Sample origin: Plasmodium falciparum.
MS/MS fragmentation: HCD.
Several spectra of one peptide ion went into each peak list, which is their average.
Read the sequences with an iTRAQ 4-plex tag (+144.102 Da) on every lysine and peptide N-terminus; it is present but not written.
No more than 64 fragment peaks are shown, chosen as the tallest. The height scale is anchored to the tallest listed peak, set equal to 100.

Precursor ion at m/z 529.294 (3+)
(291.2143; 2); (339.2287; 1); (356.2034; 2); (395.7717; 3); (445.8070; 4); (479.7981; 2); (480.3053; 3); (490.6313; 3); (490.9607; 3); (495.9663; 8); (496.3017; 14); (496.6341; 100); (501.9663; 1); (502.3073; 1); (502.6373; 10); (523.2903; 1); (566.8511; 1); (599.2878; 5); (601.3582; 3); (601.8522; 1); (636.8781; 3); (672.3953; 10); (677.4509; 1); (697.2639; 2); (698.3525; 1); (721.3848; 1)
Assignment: AAS(+79.97)QDVLNKK - 99%
Mods: phosphorylation on S3; Calculated mass: 1584.8602 Da; Intensity explained: 68%; Bonds covered: 5 of 9; From protein: Eukaryotic translation initiation factor 2-alpha kinase PK4 (PK4, C6KTB8); Location: 1895-1904; Order not fixed by the main ion series: A1-S3, Q4-D5, N8-K9
Ions assigned:
| m/z | ion |
|---|---|
| 291.2143 | y1 |
| 339.2287 | y3++ |
| 356.2034 | b3-H3PO4 |
| 395.7717 | y4++ |
| 496.6341 | precursor-H3PO4+++ |
| 523.2903 | precursor-H2O+++ |
| 566.8511 | y7++ |
| 599.2878 | b5-H3PO4 |
| 601.3582 | y8-H3PO4++ |
| 601.8522 | y8-H3PO4++ 13C |
| 636.8781 | y9-H3PO4++ |
| 677.4509 | y3 |
| 697.2639 | b5 |
| 698.3525 | b6-H3PO4 |